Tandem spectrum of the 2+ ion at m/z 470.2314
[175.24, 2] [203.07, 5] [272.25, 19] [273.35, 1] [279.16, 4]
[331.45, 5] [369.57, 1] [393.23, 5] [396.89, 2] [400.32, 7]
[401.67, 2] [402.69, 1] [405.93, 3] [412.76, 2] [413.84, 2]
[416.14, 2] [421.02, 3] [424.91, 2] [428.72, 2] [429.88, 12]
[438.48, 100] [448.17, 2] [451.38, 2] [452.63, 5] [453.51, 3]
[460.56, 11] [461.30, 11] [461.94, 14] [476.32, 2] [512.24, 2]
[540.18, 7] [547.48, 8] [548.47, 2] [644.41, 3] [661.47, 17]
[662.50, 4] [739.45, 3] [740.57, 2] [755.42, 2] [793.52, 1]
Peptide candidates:
1. M(+15.99)MNFKPR, probability 0.90
2. MM(+15.99)NFKPR, probability 0.10
Localization is not certain.
PTMs: oxidation on M1 | Molecular formula: C40H66N12O10S2 | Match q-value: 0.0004 | Measured neutral mass: 938.448 Da | Order not shown by the fragments: none
Peak labels (first sequence): {"y1": 175.24, "y2": 272.25, "b2": 279.16, "y5(2+)": 331.45, "b3": 393.23, "y6(2+)": 396.89, "y3": 400.32, "parent-H2O(2+)": 461.30, "b4": 540.18, "y4": 547.48, "y4 iso1": 548.47, "y5-NH3": 644.41, "y5": 661.47, "y5 iso1": 662.50}

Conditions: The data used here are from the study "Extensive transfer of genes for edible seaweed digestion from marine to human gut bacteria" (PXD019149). Sample source (organism): Bacteroides thetaiotaomicron. Bacteroides thetaiotaomicron strain 3731 was grown on seaweed-derived carrageenan or galactose as the sole carbon source, in triplicate. Soluble, secreted and membrane proteomes were enriched and analysed by LC-MS/MS to find proteins used in seaweed polysaccharide degradation. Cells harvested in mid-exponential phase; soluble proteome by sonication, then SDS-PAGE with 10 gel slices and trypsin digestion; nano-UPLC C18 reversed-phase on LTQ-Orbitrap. The proteins were cleaved with trypsin. Instrument = LTQ Orbitrap Classic; fragmentation = CID. Fragment tolerance: 0.5 m/z.